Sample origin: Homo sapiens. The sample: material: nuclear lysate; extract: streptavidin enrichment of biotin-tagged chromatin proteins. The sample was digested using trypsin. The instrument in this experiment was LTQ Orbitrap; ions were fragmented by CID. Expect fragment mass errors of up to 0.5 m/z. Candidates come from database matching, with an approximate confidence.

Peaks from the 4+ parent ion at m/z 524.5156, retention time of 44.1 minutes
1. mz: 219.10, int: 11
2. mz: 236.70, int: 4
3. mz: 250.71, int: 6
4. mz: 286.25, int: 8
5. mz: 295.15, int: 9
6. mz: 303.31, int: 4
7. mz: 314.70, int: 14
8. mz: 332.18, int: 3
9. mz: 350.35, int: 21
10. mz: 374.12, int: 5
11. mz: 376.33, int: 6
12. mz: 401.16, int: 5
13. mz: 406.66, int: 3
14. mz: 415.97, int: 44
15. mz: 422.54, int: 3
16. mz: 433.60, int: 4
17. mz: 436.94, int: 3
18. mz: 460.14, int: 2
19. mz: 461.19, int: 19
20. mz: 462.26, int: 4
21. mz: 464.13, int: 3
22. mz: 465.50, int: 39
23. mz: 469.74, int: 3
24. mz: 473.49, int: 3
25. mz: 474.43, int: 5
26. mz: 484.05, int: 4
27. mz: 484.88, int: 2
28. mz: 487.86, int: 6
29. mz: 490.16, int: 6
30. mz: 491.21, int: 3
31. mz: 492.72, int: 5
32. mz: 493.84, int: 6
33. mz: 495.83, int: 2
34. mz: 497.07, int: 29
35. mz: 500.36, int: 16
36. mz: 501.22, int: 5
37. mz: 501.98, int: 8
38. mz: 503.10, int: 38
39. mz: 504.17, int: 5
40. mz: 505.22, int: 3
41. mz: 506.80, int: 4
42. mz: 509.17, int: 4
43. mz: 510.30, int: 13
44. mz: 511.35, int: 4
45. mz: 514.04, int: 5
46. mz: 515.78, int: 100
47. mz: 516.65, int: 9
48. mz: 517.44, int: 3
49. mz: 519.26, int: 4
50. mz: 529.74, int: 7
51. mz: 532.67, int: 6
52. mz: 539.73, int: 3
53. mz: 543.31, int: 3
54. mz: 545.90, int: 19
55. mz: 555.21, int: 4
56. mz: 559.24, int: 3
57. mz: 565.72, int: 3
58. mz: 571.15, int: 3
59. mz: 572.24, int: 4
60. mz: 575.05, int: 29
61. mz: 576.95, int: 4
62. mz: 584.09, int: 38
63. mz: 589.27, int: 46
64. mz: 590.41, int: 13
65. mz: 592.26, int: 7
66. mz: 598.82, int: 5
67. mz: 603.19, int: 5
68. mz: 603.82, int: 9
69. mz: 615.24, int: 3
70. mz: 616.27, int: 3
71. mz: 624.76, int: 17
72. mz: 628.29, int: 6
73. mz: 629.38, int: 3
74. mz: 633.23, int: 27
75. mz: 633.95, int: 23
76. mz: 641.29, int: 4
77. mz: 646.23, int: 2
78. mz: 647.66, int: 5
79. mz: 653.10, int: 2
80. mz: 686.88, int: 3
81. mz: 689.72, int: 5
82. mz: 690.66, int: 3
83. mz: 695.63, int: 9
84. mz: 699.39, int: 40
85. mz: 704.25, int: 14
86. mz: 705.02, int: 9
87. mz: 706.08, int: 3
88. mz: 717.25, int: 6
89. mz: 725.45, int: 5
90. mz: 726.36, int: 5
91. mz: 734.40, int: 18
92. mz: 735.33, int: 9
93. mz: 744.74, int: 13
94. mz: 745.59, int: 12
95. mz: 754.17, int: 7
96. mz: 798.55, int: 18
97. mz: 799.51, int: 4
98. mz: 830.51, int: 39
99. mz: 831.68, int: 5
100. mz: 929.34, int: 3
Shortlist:
1) [TMT6plex]-NGVQAMVEFDSVQSAQR (confidence 99%)
Calculated monoisotopic mass: 2094.0367 Da
Mass error: -1.6 ppm
Organism: Homo sapiens
Precursor neutral mass: 2094.033 Da
Residues the ladder does not order: N1-G2, E8-S11, Q16-R17
Annotation: y5++ at 295.15, y2 at 303.31, b5++ at 350.35, y3 at 374.12, b2 at 401.16, b6++ at 415.97, y4 at 461.19, y4 M+1 at 462.26, b7++ at 465.50, b3 at 500.36, b3 M+1 at 501.22, y9-H2O++ at 510.30, y10++ at 584.09, y5 at 589.27, y5 M+1 at 590.41, b4 at 628.29, b4 M+1 at 629.38, y11++ at 633.23, b11-H2O++ at 695.63, b5 at 699.39, b11++ at 704.25, y13++ at 734.40, y14++ at 798.55, b6 at 830.51, b6 M+1 at 831.68